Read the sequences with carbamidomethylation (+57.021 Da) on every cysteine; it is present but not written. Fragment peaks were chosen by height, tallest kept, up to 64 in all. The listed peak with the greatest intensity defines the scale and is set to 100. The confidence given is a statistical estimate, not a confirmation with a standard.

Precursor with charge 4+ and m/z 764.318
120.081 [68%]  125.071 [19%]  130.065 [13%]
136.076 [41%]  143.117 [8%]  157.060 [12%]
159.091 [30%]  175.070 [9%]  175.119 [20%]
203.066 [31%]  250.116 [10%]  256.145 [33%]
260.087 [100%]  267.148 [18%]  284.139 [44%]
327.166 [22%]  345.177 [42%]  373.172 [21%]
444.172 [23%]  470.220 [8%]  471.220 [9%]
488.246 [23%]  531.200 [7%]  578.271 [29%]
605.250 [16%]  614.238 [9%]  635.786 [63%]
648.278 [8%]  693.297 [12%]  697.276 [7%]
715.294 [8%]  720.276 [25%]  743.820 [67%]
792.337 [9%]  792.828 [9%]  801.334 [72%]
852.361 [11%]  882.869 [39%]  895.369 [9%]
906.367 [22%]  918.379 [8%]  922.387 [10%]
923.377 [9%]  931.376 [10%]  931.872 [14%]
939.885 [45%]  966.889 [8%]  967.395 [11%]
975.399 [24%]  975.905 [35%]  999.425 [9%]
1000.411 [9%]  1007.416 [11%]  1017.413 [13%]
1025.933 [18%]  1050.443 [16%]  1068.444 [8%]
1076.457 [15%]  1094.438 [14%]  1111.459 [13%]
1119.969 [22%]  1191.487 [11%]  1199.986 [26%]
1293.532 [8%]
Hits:
#1 SDGLPWCSTTANYDTDDRFGFCPSER (99%)
Mods: only the fixed ones
Elemental formula: C129H184N36O47S2
Calculated monoisotopic mass: 3053.2556 Da
Matched intensity: 79%
Bonds covered: 21 of 25
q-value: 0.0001
Protein match: Matrix metalloproteinase-9 (MMP9, P14780)
Organism: Homo sapiens
Assignments: b3+ 260.087 | y13++ 801.334 | Imm-F 120.081 | y12++ 743.820 | y10++ 635.786 | y15++ 939.885 | int(PW) 284.139 | a4+ 345.177 | Imm-Y 136.076 | y14++ 882.869 | y16++ isotope 975.905 | int(PW-CO) 256.145 | b2+ 203.066 | Imm-W 159.091 | y9++ 578.271 | y20++ 1199.986 | y16++ 975.399 | int(PWC) 444.172 | y4+ 488.246 | y19++ 1119.969 | b4+ 373.172 | y1+ 175.119 | y17++ 1025.933 | y18++ 1076.457 | y15-NH3++ isotope 931.872 | y19-NH3++ 1111.459 | y17-NH3++ 1017.413 | y11++ 693.297 | y7+ 852.361 | y16-NH3++ isotope 967.395 | y20-NH3++ 1191.487 | y15-NH3++ 931.376 | y8+ 999.425 | y13-NH3++ 792.828 | a2+ 175.070 | y4-NH3+ 471.220 | y13-H2O++ 792.337 | b5+ 470.220 | y5+ 648.278 | y16-NH3++ 966.889 | int(PWCS) 531.200
Probably co-isolated: FFTSHNGMQFSTWDNDNDK (3+, m/z 764.32): y5+ 605.250 | y6+ 720.276 | b8+ 922.387 | b9+ 1050.443 | y9+ 1094.438

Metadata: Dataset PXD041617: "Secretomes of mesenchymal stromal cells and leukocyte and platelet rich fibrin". Sample organism: Homo sapiens. Recorded for this sample: material: L-PRF conditioned medium; extract: conditioned medium, 3 kDa ultrafiltration. Proteins were proteolysed with trypsin. Instrument = LTQ Orbitrap Elite; fragmentation = HCD.